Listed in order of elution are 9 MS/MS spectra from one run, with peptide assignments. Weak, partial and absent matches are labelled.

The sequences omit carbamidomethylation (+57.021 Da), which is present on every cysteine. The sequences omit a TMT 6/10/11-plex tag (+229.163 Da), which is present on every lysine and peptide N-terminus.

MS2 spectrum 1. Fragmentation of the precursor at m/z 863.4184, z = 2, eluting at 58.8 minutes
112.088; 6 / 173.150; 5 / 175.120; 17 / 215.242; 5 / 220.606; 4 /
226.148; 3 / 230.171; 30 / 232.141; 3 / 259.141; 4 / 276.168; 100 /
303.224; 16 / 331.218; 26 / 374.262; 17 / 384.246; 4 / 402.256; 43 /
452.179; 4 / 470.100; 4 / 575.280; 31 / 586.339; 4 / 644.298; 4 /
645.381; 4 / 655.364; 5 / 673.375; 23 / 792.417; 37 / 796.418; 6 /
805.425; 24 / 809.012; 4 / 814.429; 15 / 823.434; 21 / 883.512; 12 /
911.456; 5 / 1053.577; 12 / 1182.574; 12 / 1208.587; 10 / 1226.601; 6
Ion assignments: 276.17 y2; 402.26 b2; 575.28 y5; 230.17 whole tag; 331.22 b1; 673.38 b5; 175.12 y1; 374.26 a2; 303.22 a1; 814.43 prec-H3PO4++; 883.51 b7; 1053.58 b9-H3PO4; 1226.60 y12-H3PO4; 112.09 imm. R-NH3; 655.36 b5-H2O; 645.38 a5; 259.14 y2-NH3; 384.25 b2-H2O; 586.34 b4; 644.30 y6-H3PO4
ID: TAPSSPLTS[Phospho]PSDTR
Reliability: firm
Not ruled out: none close
Calculated monoisotopic mass: 1724.8185 Da
Precursor mass error: +2.2 ppm
Protein: Testis-expressed protein 2 (Tex2, Q6ZPJ0)
Neutral mass: 1724.822 Da

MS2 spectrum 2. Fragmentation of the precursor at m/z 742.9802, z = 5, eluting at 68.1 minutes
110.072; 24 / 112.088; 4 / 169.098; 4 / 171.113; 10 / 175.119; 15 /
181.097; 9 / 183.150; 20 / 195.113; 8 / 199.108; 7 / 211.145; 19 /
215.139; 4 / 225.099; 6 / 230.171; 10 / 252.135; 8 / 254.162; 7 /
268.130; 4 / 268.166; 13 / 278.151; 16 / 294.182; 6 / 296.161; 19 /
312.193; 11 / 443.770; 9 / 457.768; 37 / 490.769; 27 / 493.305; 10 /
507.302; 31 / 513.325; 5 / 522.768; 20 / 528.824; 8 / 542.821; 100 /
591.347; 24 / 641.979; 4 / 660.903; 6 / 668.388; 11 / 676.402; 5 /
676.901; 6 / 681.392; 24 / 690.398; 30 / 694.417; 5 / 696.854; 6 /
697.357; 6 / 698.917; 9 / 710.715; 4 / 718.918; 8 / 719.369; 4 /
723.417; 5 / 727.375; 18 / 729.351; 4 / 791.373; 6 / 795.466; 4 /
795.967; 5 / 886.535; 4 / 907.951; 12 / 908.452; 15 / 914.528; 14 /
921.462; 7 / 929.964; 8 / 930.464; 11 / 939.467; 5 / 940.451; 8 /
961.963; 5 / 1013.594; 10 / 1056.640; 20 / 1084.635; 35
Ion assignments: 542.82 b8++; 457.77 b6++; 1084.64 b8; 507.30 b7++; 690.40 b11++; 490.77 y9-CH4SO++; 681.39 b11-H2O++; 591.35 b9++; 110.07 imm. H; 522.77 y9++; 1056.64 a8; 183.15 PL-CO internal; 296.16 PPT internal; 211.15 PL internal; 727.38 y7-CH4SO; 278.15 PPT-H2O internal; 175.12 y1; 914.53 b6; 268.17 VAP internal; 312.19 TPL internal; 171.11 VA internal; 1013.59 b7; 230.17 whole tag; 181.10 PT-H2O internal; 195.11 PP internal; 199.11 PT internal; 254.16 PR internal; 791.37 y7; 294.18 TPL-H2O internal; 225.10 SH internal; 795.97 b13++ isotope; 961.96 y18-H3PO4++; 215.14 LT internal; 886.54 a6; 795.47 b13++; 112.09 imm. R-NH3; 169.10 AP internal
ID: LRGTQEVAPPTPLTPTSHTANTS[Phospho]PRPVSGM[Oxidation]ER
Reliability: tentative
Not ruled out: LRGTQEVAPPTPLTPTS[Phospho]HTANTSPRPVSGM[Oxidation]ER (speculative); LRGTQEVAPPTPLTPT[Phospho]SHTANTSPRPVSGM[Oxidation]ER (speculative); LRGTQEVAPPTPLTPTSHT[Phospho]ANTSPRPVSGM[Oxidation]ER (speculative)
Neutral mass: 3709.865 Da

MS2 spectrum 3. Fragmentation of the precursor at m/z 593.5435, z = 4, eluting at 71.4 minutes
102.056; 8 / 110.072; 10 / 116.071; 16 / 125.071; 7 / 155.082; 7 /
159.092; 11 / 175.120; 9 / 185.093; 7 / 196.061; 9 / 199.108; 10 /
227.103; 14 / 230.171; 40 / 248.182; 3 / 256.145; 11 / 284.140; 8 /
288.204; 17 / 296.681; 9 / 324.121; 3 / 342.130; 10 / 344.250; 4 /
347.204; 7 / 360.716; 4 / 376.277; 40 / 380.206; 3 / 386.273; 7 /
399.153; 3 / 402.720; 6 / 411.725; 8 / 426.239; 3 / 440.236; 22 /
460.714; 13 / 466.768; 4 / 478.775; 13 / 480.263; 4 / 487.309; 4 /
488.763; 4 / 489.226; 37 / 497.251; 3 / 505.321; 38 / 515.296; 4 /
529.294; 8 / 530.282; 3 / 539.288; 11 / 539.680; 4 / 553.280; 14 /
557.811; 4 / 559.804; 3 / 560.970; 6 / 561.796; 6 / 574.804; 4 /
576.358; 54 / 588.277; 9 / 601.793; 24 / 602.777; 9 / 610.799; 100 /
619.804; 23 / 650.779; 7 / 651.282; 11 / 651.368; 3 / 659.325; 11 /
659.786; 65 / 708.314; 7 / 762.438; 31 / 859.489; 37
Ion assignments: 610.80 b9-H3PO4++; 659.79 b9++; 576.36 y3; 230.17 whole tag; 376.28 y1; 505.32 y2; 489.23 b6++; 859.49 y5; 762.44 y4; 440.24 b6-H3PO4++; 227.10 PE internal; 553.28 b8-H3PO4++; 460.71 b5++; 478.78 y6++; 256.15 PW-CO internal; 159.09 imm. W; 659.33 b10-H3PO4++; 651.28 b9-H2O++ isotope; 199.11 PE-CO internal; 342.13 PED internal; 110.07 imm. H; 296.68 b3-H3PO4++; 411.73 b5-H3PO4++; 284.14 PW internal; 102.06 imm. E; 347.20 b4-H3PO4++; 386.27 b1; 155.08 GP internal; 650.78 b9-H2O++; 708.31 b10++; 487.31 y2-H2O; 488.76 b7-H3PO4++; 399.15 GPED internal; 324.12 PED-H2O internal
ID: RHS[Phospho]TEGPEDPPPWAEK
Reliability: good
Not ruled out: none close
Calculated monoisotopic mass: 2370.1411 Da
Precursor mass error: +1.6 ppm
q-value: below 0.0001
Protein: Ankyrin repeat domain 34A (Ankrd34a, B2RW11)
Neutral mass: 2370.145 Da

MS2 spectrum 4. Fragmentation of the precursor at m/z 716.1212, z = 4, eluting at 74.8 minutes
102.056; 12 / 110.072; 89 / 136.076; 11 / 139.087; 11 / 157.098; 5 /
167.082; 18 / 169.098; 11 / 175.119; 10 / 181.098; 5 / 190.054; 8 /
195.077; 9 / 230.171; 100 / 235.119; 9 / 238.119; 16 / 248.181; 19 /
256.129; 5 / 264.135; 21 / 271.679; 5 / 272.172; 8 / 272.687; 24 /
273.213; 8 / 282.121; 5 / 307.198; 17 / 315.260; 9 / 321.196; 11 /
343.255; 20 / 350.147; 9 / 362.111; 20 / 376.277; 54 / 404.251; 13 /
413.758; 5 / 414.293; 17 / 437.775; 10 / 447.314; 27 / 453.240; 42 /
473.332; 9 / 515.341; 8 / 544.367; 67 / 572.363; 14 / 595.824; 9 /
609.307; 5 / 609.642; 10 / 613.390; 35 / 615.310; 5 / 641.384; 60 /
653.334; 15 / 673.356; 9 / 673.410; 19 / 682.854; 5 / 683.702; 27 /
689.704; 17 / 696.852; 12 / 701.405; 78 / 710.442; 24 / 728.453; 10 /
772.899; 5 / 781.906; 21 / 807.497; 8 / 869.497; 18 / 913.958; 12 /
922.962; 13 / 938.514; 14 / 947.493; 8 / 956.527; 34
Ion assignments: 230.17 whole tag; 110.07 imm. H; 701.41 b5; 544.37 y3; 376.28 y1; 453.24 y6++; 613.39 y4-H3PO4; 956.53 b8; 447.31 y2; 710.44 y5-H3PO4; 272.69 y3++; 781.91 b14++; 362.11 PPS[Phospho] internal; 343.26 b1; 673.41 a5; 869.50 b7; 414.29 b2; 307.20 y4-H3PO4++; 238.12 PAS-H2O internal; 653.33 b11++; 938.51 b8-H2O; 572.36 b4; 404.25 y6-H3PO4++; 102.06 imm. E; 696.85 b12++; 169.10 PA internal; 315.26 a1; 595.82 b10++; 235.12 PH internal; 350.15 PHD internal; 515.34 b3; 807.50 y6-H3PO4; 615.31 b17+++; 282.12 GHS internal; 772.90 b14-H2O++; 256.13 PAS internal
ID: LATGEPASPHDSLGHSGLPPS[Phospho]PAK
Reliability: firm
Not ruled out: none close
Calculated monoisotopic mass: 2860.4526 Da
Precursor mass error: +1.1 ppm
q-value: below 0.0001
Protein: Voltage-dependent P/Q-type calcium channel subunit alpha-1A (Cacna1a, P97445)
Neutral mass: 2860.456 Da

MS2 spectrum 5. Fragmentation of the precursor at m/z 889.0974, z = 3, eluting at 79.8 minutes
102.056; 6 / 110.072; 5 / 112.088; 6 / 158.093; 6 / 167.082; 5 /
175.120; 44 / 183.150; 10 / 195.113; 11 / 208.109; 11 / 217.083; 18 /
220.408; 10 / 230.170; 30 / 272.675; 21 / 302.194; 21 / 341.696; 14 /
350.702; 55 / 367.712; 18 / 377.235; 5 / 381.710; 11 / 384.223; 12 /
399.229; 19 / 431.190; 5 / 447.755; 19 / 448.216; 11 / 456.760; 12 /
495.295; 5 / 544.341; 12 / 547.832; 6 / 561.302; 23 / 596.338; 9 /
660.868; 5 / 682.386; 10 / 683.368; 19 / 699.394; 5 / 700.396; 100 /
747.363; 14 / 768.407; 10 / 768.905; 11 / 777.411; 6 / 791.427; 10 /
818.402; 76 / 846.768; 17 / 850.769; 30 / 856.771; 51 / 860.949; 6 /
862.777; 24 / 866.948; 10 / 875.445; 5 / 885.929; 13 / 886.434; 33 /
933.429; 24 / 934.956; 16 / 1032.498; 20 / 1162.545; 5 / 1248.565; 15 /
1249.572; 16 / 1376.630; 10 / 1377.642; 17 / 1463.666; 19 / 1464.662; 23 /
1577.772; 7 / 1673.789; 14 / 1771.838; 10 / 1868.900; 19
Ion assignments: 700.40 b5-H3PO4; 818.40 y8; 350.70 b5-H3PO4++; 175.12 y1; 230.17 whole tag; 933.43 y9; 561.30 y5; 1464.66 y15 isotope; 272.68 b3++; 1032.50 y10; 1463.67 y15; 447.76 b7-H3PO4++; 399.23 b6-H3PO4++; 217.08 SE internal; 1377.64 y14 isotope; 1249.57 y12 isotope; 1248.57 y12; 1673.79 y17; 747.36 y7; 885.93 y18++; 544.34 b3; 768.91 b14-H3PO4++ isotope; 448.22 y4; 195.11 PP internal; 1376.63 y14; 768.41 b14-H3PO4++; 596.34 b10-H3PO4++; 112.09 imm. R-NH3; 158.09 y1-NH3; 102.06 imm. E; 431.19 y4-NH3; 875.45 b16-H3PO4++
ID: SARSS[Phospho]PPPLSGASEVDAGELGSER
Reliability: good
Not ruled out: SARS[Phospho]SPPPLSGASEVDAGELGSER (speculative)
Calculated monoisotopic mass: 2664.2595 Da
Precursor mass error: +4.1 ppm
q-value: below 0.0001
Protein: Protein C-mannosyl-transferase DPY19L1 (Dpy19l1, A6X919)
Neutral mass: 2664.270 Da

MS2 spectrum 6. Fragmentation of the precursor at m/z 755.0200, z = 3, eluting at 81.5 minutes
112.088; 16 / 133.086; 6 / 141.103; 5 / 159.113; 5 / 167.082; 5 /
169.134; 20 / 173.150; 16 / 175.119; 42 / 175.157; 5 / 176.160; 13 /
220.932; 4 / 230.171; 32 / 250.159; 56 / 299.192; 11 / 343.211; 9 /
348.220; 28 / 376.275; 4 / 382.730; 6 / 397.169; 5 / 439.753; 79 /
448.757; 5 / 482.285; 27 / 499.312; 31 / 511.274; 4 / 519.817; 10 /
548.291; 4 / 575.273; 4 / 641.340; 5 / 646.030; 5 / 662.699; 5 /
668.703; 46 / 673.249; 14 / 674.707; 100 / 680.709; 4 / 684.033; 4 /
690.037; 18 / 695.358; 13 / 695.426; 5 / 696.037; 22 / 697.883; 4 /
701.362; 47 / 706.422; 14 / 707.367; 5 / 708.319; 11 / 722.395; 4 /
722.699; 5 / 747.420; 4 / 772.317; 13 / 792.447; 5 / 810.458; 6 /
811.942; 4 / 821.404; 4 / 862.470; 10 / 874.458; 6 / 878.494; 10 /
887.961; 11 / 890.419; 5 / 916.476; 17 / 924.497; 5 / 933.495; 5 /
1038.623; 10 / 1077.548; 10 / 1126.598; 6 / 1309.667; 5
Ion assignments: 439.75 y9-H3PO4++; 250.16 y4++; 175.12 y1; 230.17 whole tag; 499.31 y4; 348.22 y6++; 482.29 y4-NH3; 112.09 imm. R-NH3; 673.25 b3; 772.32 b4; 708.32 b4-CH4SO; 878.49 y9-H3PO4; 382.73 y7-H3PO4++; 874.46 b6-H3PO4; 397.17 b1; 695.43 y6; 821.40 b5-CH4SO; 575.27 b3-H3PO4
ID: S[Phospho]M[Oxidation]EVLSVTDGGS[Phospho]PVPARR
Reliability: firm
Not ruled out: none close
Calculated monoisotopic mass: 2262.0320 Da
Precursor mass error: +2.7 ppm
Protein: Serine/threonine-protein kinase BRSK2 (Brsk2, Q69Z98)
Neutral mass: 2262.038 Da

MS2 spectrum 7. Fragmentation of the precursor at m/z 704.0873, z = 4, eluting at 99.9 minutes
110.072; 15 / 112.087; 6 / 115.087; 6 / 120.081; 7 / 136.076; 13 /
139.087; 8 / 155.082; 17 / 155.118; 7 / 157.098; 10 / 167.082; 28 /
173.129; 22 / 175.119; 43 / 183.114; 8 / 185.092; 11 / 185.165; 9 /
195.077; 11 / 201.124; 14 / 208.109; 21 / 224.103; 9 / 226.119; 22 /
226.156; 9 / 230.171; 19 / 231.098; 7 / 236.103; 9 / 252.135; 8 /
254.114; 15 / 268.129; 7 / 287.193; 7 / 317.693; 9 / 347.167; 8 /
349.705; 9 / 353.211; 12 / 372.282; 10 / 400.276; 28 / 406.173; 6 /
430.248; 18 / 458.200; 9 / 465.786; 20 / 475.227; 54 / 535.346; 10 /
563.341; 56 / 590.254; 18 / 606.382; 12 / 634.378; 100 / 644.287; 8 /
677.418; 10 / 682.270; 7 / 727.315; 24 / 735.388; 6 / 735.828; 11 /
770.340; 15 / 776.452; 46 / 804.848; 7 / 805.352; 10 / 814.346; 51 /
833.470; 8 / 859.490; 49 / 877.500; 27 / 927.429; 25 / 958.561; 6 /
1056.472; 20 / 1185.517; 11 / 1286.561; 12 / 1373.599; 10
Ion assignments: 634.38 b4; 563.34 b3; 475.23 y4; 814.35 y7; 859.49 b7-H2O; 776.45 b6; 175.12 y1; 167.08 PS-H2O internal; 400.28 b2; 877.50 b7; 927.43 y8; 727.32 y6; 173.13 TV-CO internal; 1056.47 y9; 230.17 whole tag; 590.25 y5; 770.34 y14-H3PO4++; 110.07 imm. H; 201.12 TV internal; 136.08 imm. Y; 1286.56 y11; 606.38 a4; 1185.52 y10; 185.09 PS internal; 735.83 y13++; 372.28 a2; 535.35 a3; 1373.60 y12; 805.35 y22+++; 157.10 PS-CO internal; 458.20 y4-NH3; 183.11 TV-H2O internal; 347.17 y3; 231.10 TE internal; 287.19 b1; 958.56 b8-H2O; 112.09 imm. R-NH3
ID: GLYAAATVISS[Phospho]PSTEELSHDQGDR
Reliability: good
Not ruled out: none close
Calculated monoisotopic mass: 2812.3119 Da
Precursor mass error: +2.9 ppm
Protein: Rap guanine nucleotide exchange factor 2 (Rapgef2, Q8CHG7)
Neutral mass: 2812.320 Da

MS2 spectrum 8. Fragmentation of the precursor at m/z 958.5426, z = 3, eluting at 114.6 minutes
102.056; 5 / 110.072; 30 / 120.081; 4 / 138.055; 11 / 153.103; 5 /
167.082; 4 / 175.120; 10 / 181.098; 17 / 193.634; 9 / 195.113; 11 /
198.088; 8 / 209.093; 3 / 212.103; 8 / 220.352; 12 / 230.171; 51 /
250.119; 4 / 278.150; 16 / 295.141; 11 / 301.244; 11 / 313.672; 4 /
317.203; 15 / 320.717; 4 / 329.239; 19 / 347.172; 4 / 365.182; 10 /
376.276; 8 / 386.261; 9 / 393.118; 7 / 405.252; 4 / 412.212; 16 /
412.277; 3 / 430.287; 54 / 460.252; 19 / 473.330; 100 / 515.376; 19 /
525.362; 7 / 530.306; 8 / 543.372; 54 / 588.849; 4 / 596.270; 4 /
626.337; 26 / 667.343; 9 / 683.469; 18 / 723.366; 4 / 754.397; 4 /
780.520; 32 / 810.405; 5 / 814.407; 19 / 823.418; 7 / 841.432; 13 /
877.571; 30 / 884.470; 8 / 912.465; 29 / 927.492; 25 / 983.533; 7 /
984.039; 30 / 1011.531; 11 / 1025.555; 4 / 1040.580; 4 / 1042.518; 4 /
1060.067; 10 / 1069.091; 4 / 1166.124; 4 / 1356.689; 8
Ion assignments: 473.33 y2; 430.29 b2; 543.37 b3; 230.17 whole tag; 780.52 y5; 877.57 y6; 110.07 imm. H; 515.38 a3; 329.24 b1; 683.47 y4; 195.11 PP internal; 1011.53 y17-H2O++; 301.24 a1; 1060.07 y18-H2O++; 376.28 y1; 525.36 b3-H2O; 405.25 IPPP internal; 1040.58 y7-H2O; 1166.12 y20++; 412.28 b2-H2O
ID: VTIPPPSSSVAISNHVT[Phospho]PPPIPK
Reliability: tentative
Not ruled out: VTIPPPSS[Phospho]SVAISNHVTPPPIPK (speculative); VTIPPPS[Phospho]SSVAISNHVTPPPIPK (speculative); VTIPPPSSS[Phospho]VAISNHVTPPPIPK (speculative)
Protein: Adaptin ear-binding coat-associated protein 1 (Necap1, Q9CR95)
Neutral mass: 2872.606 Da

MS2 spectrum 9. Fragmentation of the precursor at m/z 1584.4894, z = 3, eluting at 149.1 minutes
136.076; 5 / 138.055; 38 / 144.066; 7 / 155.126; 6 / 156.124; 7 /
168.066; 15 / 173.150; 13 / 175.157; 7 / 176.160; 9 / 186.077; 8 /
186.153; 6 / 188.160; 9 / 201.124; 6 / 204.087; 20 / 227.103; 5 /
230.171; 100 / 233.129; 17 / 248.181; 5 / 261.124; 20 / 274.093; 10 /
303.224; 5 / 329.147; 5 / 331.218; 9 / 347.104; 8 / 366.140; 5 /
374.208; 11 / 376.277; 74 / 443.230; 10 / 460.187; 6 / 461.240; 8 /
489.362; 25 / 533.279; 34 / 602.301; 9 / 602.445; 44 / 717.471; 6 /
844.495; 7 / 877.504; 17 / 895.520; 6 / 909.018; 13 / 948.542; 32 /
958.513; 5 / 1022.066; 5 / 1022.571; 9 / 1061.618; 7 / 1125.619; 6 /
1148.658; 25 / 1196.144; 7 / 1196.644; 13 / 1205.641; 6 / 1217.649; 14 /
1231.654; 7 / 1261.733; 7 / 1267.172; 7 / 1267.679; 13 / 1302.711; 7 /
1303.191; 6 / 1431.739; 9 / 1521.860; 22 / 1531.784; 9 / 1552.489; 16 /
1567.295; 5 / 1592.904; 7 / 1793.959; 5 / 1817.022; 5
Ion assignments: 230.17 whole tag; 376.28 y1; 602.45 y3; 533.28 b3; 948.54 y6; 1148.66 y8; 489.36 y2; 1521.86 y11; 261.12 PY internal; 877.50 y5; 233.13 PY-CO internal; 1217.65 b7-H3PO4; 909.02 b10-H3PO4++; 1267.68 b17-H3PO4++ isotope; 1196.64 b15-H3PO4++ isotope; 374.21 PYI internal; 331.22 b1; 1022.57 b12-H3PO4++ isotope; 602.30 b4-H3PO4; 461.24 PYIS internal; 347.10 ACD internal; 1196.14 b15-H3PO4++; 844.50 b9-H3PO4++; 1592.90 y12; 1267.17 b17-H3PO4++; 1261.73 y9; 1231.65 b16-H3PO4++; 1061.62 y7; 717.47 y4; 460.19 IACD internal; 201.12 IS internal; 136.08 imm. Y; 1022.07 b12-H3PO4++; 1817.02 b10-H3PO4; 227.10 EP internal; 303.22 a1; 329.15 AQE internal
ID: TSDS[Phospho]KEEIKEPESFNAAAQEAEAPYISIACDLIK
Reliability: firm
Not ruled out: none close
Calculated monoisotopic mass: 4750.4112 Da
Precursor mass error: +7.4 ppm
Protein: Reticulon-4 (Rtn4, Q99P72)
Neutral mass: 4750.446 Da

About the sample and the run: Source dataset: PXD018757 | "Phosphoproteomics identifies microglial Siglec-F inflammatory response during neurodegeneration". Sample species: Mus musculus. Conditions of this sample: method: TMT labelled, phosphopeptide enrichment, LC-MS/MS. Peptides were generated by digestion with trypsin. Precursor fragmentation: HCD.